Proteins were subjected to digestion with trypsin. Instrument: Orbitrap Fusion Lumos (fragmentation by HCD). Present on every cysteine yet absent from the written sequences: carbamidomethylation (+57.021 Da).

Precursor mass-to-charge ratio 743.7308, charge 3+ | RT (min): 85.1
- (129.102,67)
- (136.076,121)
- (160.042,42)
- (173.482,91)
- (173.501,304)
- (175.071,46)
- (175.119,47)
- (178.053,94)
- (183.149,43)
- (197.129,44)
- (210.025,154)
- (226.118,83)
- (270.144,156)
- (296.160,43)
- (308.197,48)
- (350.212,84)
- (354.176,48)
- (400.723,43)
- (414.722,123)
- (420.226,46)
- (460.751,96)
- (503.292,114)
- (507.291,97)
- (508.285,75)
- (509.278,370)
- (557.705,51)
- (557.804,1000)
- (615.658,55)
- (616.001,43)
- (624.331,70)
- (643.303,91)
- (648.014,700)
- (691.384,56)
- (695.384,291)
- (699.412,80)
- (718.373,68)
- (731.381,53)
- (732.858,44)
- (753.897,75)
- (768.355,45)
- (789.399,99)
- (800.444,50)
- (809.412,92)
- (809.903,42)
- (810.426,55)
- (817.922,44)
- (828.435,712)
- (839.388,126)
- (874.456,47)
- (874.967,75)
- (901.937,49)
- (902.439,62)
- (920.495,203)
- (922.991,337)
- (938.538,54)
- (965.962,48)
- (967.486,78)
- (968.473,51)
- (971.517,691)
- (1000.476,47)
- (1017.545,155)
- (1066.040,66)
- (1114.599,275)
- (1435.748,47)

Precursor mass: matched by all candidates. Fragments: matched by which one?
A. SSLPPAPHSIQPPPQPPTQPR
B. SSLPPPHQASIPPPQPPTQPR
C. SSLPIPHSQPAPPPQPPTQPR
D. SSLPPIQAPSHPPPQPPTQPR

Answer: D

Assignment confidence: 0.99
Fragment ions:
y1	175.119
y6	695.384
y8	920.495
y8²⁺	460.751
y9	1017.545
y9²⁺	509.278
y10	1114.599
y10²⁺	557.804
y13	1435.748
y13²⁺	718.373
y14²⁺	753.897
y15²⁺	817.922
y16²⁺	874.456
y17²⁺	922.991
y18²⁺	971.517
y18³⁺	648.014
b2	175.071
y15-NH3²⁺	809.412
b3-H2O	270.144
PQ internal	226.118
PPT internal	296.160
LPP internal	308.197
PPPQ internal	420.226
PPIQA internal	507.291